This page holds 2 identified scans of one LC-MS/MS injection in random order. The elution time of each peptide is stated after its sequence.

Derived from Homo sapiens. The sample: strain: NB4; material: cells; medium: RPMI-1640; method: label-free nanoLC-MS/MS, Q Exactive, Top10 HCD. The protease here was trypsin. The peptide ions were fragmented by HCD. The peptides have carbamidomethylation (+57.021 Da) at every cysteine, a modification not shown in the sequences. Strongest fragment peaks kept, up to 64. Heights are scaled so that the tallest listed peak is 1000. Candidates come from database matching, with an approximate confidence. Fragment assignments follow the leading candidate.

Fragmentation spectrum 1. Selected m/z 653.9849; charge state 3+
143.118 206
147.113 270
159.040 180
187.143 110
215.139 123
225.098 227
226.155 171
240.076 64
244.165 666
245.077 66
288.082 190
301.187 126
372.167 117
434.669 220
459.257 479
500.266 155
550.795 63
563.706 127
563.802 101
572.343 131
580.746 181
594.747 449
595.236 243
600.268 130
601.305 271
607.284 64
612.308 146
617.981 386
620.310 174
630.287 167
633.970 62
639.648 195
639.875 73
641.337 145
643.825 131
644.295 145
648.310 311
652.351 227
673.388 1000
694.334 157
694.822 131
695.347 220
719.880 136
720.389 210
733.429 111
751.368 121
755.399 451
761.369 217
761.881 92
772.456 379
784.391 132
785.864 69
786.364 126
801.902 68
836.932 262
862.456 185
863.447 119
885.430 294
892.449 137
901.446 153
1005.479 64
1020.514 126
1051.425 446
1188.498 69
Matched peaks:
147.113: y1
244.165: y2
459.257: y4
572.343: y5
673.388: y6
772.456: y7
719.880: y12^2
755.399: y13^2
836.932: y14^2
901.446: y15^2
601.305: y15^3
159.040: b1
288.082: b2
1051.425: b8
594.747: b9^2
226.155: y2-18
892.449: y15-18^2
648.310: precursor-17^3
187.143: internal TL-28
215.139: internal TL
Peptide: (carb)-DEYACRVNHVTLSQPK
Certainty: almost certain, 99%
Eluted at 51.9 min

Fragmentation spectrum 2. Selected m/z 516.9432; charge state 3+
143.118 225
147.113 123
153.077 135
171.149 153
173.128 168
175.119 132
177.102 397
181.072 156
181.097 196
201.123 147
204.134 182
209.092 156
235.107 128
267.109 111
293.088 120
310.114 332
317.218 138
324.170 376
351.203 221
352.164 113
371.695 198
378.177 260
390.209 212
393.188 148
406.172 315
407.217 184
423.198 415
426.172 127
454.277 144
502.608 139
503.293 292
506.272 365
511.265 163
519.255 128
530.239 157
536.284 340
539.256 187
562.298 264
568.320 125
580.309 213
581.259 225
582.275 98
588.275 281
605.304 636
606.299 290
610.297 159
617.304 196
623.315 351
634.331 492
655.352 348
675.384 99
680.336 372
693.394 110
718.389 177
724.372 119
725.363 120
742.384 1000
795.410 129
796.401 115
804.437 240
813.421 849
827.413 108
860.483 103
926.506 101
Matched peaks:
147.113: y1
204.134: y2
317.218: y3
454.277: y4
568.320: y5
655.352: y6
742.384: y7
371.695: y7^2
813.421: y8
407.217: y8^2
926.506: y9
181.072: b1
310.114: b2
423.198: b3
536.284: b4
623.315: b5
724.372: y7-18
725.363: y7-17
795.410: y8-18
796.401: y8-17
605.304: b5-18
718.389: b6-18
153.077: a1
511.265: precursor-17^3
173.128: internal LS-28
201.123: internal LS
426.172: internal SSNH
Peptide: (carb)-HELLSLASSNHLGK
Certainty: almost certain, 99%
Eluted at 65.5 min